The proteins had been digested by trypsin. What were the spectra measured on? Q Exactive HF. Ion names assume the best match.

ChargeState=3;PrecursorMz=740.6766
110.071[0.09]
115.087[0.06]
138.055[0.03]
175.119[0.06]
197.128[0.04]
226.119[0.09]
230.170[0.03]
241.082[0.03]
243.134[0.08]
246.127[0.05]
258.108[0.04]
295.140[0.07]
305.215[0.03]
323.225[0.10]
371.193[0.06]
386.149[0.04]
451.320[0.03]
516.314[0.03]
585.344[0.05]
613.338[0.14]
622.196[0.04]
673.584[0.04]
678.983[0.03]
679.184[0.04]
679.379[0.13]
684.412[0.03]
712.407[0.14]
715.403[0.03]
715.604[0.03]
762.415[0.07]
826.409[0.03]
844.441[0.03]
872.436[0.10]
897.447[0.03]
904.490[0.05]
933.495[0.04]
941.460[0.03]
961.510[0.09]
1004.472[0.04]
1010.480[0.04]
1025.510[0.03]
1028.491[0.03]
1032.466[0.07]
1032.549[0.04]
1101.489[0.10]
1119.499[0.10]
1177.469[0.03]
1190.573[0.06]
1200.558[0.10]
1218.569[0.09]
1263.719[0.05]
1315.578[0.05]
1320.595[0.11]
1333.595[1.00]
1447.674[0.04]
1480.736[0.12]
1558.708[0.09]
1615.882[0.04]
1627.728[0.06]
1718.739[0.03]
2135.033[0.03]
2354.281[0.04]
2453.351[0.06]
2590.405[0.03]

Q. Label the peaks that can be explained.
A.
mz,ion
613.338,b3 +(+304.21)-NGH
712.407,b4 +V
872.436,b5 +C(+57.02)
1032.466,b6 +C(+57.02)
1119.499,b7 +S
1218.569,b8 +V
1333.595,b9 +D
1558.708,b11 +PQ
1718.739,b12 +C(+57.02)
243.134,y2-18
371.193,y3-18
1101.489,b7-18
1200.558,b8-18
1315.578,b9-18
585.344,a3
684.412,a4
844.441,a5
1004.472,a6
1190.573,a8
226.119,int(PQ)
258.108,int(QE)
386.149,int(PQC(+57.02))
110.071,immonium H
305.215,intact tag

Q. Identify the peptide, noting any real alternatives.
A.
- (+304.21)-NGHVC(+57.02)C(+57.02)SVDPQC(+57.02)LQEL 99%

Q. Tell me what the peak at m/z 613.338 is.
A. The peak at m/z 613.338 is b3: the first 3 residues (NGH), charge 1+.

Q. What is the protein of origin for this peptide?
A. Protein kinase C-binding protein NELL2 (Nell2, Q62918), residues 804 to 819 (shared; other genes: 1).

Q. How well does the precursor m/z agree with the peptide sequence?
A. Error -0.6 ppm vs. calculated m/z 740.6771.